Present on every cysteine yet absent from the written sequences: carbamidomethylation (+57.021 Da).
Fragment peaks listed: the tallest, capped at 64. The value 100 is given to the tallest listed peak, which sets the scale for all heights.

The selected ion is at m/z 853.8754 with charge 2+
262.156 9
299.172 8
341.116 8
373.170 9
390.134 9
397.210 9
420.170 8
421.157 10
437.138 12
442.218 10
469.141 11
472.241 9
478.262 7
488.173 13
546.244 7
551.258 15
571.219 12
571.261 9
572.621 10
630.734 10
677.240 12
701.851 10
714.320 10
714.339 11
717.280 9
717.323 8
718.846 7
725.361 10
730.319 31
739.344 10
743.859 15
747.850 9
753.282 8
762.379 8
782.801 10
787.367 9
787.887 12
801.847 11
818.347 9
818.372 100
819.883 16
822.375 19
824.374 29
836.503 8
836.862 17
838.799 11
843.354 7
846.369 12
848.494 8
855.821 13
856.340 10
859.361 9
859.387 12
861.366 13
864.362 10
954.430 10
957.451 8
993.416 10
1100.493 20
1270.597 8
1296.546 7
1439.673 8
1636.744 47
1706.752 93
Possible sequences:
1. ADMTSTQIEYSAM[Oxidation]SR (0.65)
2. ADM[Oxidation]TSTQIEYSAMSR (0.25)
Localization is not certain.
Protein: Lipoprotein (SAMN05444388_101765, A0A1M5H9Y4); Protein positions: 23-37
What each peak is for the first candidate:
* 262.16 = y2
* 488.17 = b5-H2O
* 717.28 = b7-H2O
* 730.32 = y6
* 818.35 = y14^2
* 859.36 = y7
* 954.43 = y8-H2O
* 1100.49 = y9
* 1270.60 = y11-H2O

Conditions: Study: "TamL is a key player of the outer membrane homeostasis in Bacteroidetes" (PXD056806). The sample was sourced from Flavobacterium johnsoniae. Sample details: medium: CYE medium. Proteolysis was carried out with trypsin. Acquisition instrument: timsTOF Pro.